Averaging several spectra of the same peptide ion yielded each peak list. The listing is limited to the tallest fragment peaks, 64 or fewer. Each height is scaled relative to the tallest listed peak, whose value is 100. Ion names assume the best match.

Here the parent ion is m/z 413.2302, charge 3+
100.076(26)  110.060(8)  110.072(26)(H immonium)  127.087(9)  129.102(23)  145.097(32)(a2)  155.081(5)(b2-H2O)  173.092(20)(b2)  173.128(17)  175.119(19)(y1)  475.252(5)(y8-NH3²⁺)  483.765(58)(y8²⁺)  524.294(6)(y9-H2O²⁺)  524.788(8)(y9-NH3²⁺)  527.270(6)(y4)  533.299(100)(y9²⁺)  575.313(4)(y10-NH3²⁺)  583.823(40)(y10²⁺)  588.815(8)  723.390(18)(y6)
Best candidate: ATVSRPVSHQR
Est. probability: 0.99
Competing matches: none
PTMs: none | Matched intensity: 79% | Bond coverage: 6 of 10 | Protein: DNA helicase II (uvrD, P03018) | Stretches of unproven order: S4-R5, P6-V7, S8-Q10

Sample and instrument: In terms of species, the sample is from Escherichia coli. The technique used to fragment the peptides was HCD.